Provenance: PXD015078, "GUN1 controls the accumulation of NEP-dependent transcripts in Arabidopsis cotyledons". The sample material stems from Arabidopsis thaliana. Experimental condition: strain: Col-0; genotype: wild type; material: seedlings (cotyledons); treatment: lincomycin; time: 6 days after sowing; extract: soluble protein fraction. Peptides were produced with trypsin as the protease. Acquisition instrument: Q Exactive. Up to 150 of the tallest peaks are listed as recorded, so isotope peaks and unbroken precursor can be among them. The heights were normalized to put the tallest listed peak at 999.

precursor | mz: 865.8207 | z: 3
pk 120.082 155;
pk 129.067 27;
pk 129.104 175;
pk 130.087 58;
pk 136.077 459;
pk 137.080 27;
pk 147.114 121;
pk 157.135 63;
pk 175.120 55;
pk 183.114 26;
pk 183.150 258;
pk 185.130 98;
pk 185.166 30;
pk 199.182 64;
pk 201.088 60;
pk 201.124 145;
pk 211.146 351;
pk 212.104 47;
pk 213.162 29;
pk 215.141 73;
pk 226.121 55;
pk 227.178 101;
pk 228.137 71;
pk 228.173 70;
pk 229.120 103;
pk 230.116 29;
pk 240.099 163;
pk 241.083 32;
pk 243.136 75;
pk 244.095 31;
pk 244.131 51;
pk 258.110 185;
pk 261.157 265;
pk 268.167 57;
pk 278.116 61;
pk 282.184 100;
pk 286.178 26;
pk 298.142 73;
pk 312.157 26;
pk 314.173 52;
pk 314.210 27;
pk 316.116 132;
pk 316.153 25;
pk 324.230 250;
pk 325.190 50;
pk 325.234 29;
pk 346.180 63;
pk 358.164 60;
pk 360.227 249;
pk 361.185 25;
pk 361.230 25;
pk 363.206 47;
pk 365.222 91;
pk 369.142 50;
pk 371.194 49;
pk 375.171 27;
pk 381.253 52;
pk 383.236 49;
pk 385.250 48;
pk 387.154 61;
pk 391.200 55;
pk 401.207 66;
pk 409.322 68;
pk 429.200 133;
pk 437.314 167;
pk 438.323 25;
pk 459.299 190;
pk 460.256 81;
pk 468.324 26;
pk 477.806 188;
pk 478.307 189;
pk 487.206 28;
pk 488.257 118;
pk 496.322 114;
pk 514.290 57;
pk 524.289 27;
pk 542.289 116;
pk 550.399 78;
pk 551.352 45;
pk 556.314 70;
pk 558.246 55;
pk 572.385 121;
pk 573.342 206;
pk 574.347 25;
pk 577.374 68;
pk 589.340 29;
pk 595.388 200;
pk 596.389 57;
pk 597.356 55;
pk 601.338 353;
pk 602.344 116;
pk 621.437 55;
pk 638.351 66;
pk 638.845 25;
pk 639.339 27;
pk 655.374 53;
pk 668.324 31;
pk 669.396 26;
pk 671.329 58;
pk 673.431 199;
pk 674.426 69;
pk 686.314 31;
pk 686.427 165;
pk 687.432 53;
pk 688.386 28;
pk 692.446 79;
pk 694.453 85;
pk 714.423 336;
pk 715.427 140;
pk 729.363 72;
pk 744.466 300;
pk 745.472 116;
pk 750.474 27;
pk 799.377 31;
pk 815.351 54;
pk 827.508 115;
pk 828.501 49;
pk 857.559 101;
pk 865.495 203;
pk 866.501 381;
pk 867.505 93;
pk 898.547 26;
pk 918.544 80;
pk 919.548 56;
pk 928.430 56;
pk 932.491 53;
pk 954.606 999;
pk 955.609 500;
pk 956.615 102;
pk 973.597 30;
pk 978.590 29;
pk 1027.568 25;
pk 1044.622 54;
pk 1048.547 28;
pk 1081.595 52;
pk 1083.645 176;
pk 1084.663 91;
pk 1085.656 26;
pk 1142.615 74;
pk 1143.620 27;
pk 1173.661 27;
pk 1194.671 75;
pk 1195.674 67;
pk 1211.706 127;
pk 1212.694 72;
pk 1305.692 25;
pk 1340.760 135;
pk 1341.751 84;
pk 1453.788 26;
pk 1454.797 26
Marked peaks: y1 +K = 147.11, y2 +N = 261.16, y3 +V = 360.23, y4 +V = 459.30, y5 +L = 572.39, y6 +T = 673.43, y7 +A = 744.47, y8 +L = 857.56, y9 +P = 954.61, y9 2+ = 477.81, y10 +E = 1083.65, y11 +Q = 1211.71, y12 +E = 1340.76, b3 +GGY = 278.12, b4 +P = 375.17, b5 +L = 488.26, b6 +L = 601.34, b7 +I = 714.42, b8 +I = 827.51, b9 +A = 898.55, b11 +ED = 1142.62, y1-H2O = 129.10, y1-NH3 = 130.09, y2-NH3 = 244.13, y11-NH3 = 1194.67, y11-H2O 2+ = 597.36, a5 = 460.26, a6 = 573.34, a7 = 686.43, internal-IA-CO = 157.14, internal-PL-CO = 183.15, internal-IA = 185.13, internal-LV-CO = 185.17, internal-LL-CO = 199.18, internal-AE = 201.09, internal-DI-CO = 201.12, internal-PL = 211.15, internal-LV = 213.16, internal-TL = 215.14, internal-LL = 227.18, internal-DI = 229.12, internal-EQ-CO = 230.12, internal-EQ-H2O = 240.10, internal-IE = 243.14, internal-EQ = 258.11, internal-LAT-H2O = 268.17, internal-PLA = 282.18, internal-LAT = 286.18, internal-IAE = 314.17, internal-TLV = 314.21, internal-AED = 316.12, internal-PLL = 324.23, internal-EDI = 358.16, internal-EQE-H2O = 369.14, internal-IEQ = 371.19, internal-ATLV = 385.25, internal-EQE = 387.15, internal-IAED = 429.20, internal-PLLI = 437.31, internal-EDIE = 487.21, internal-PLLII = 550.40, internal-PLATLV = 595.39, internal-PLLIIA = 621.44, immonium Y = 136.08, immonium Y 13C = 137.08, internal-PLL 13C = 325.23, y3 13C = 361.23, y9 2+ 13C = 478.31, a6 13C = 574.35, internal-PLATLV 13C = 596.39, b6 13C = 602.34, a7 13C = 687.43, b7 13C = 715.43, y7 13C = 745.47, y9 13C = 955.61, y9 13C2 = 956.62, b11 13C = 1143.62, y11-NH3 13C = 1195.67
Best hit: GGYPLLIIAEDIEQEPLATLVVNK
P(correct): 0.50
Lower-ranked matches: GGYPLLILAEDIEQEPLATLVVNK (confidence 0.50)
Precursor neutral mass: 2594.440 Da